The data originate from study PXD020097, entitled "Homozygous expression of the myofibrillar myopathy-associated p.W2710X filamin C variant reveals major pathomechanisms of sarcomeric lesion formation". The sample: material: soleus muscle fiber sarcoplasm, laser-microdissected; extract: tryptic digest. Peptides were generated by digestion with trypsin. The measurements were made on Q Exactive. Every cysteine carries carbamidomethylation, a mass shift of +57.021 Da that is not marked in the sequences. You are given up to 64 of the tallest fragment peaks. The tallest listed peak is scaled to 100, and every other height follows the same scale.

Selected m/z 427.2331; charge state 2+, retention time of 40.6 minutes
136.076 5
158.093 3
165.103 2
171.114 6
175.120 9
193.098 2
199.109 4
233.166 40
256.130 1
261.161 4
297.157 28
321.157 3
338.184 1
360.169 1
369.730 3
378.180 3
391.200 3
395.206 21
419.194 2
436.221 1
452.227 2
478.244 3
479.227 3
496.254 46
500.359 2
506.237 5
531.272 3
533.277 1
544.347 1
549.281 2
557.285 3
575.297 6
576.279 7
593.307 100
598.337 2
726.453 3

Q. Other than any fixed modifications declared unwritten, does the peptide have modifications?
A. None to report.

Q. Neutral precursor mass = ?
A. 852.452 Da, from (m/z − 1.00728) × 2.

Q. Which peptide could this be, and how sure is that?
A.
- FLPTGYR, probability 0.99

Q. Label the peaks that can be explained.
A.
175.120 y(1)
338.184 y(2)
395.206 y(3)
496.254 y(4)
593.307 y(5)
297.157 y(5)^2
261.161 b(2)
158.093 y(1)-NH3
321.157 y(2)-NH3
378.180 y(3)-NH3
478.244 y(4)-H2O
479.227 y(4)-NH3
575.297 y(5)-H2O
576.279 y(5)-NH3
233.166 a(2)
171.114 int PT-CO
199.109 int PT
256.130 int PTG
419.194 int PTGY
136.076 Y immonium